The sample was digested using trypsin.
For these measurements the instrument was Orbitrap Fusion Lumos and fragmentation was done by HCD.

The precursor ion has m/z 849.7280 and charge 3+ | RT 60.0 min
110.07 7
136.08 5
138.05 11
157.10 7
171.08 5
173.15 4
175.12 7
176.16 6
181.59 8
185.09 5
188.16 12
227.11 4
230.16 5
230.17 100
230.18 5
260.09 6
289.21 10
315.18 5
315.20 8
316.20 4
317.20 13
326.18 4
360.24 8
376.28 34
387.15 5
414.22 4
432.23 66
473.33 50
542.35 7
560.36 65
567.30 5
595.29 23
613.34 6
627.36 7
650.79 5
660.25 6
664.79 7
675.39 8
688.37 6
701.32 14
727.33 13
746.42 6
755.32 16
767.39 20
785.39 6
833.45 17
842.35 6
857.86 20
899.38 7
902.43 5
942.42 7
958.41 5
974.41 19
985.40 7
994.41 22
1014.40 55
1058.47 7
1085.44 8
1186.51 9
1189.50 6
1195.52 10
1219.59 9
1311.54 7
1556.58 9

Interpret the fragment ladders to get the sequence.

Precursor neutral mass is 2546.162 Da (m/z 849.7280, charge state 3+).

y ladder, read from the C-terminal end, beginning with water plus a proton (19.018):
y1 376.28: +357.26 = K(+229.16)
y2 473.33: +97.05 = P
y3 560.36: +87.03 = S
y4 675.39: +115.03 = D
y5 746.42: +71.03 = A
y6 833.45: +87.03 = S
y? 1219.59: +386.14 = a stretch of undetermined residues
Subtracting the last y ion from MH+: 1327.58 = a stretch of undetermined residues

b fragments, read from the N-terminus, starting with one proton (1.007):
b1 317.20: +316.19 = S with the terminal +229.16
b2 432.23: +115.03 = D
b3 595.29: +163.06 = Y
b4 755.32: +160.03 = C(+57.02)
b5 842.35: +87.03 = S
b6 899.38: +57.03 = G
b7 1014.40: +115.02 = D
b8 1085.44: +71.04 = A

Across the two ladders, b 1085.44 to the complement of y 1219.59: 243.15 = a gap that may be R + S (this step gives no order)

Putting the steps together: [+229.1629]-SDYC[+57.0215]SGDA[gap 243.15][gap 386.14]SADSPK[+229.1629]. This is not a full sequence.

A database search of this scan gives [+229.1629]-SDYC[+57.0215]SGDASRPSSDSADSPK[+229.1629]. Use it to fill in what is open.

SR weighs 243.133, for the gap of 243.15.
PSSD weighs 386.144, for the gap of 386.14.
Calculated mass 2546.160 Da; observed 2546.162 Da.

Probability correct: 99%
Matched peaks:
230.17	tag ion
432.23	b2
560.36	y3
1014.40	b7
473.33	y2
376.28	y1
595.29	b3
994.41	b17^2
767.39	y13^2
857.86	b14^2
833.45	y6
755.32	b4
727.33	a4
317.20	b1
289.21	a1
1219.59	y10
675.39	y4
1085.44	b8
1058.47	y18^2
899.38	b6
157.10	PS-CO internal
664.79	b10^2
1311.54	b10-NH3
542.35	y3-H2O
985.40	b17-H2O^2
842.35	b5
746.42	y5
260.09	SGD internal
387.15	PSSD internal
315.18	ASR internal
136.08	immonium Y
567.30	a3
185.09	PS internal
414.22	b2-H2O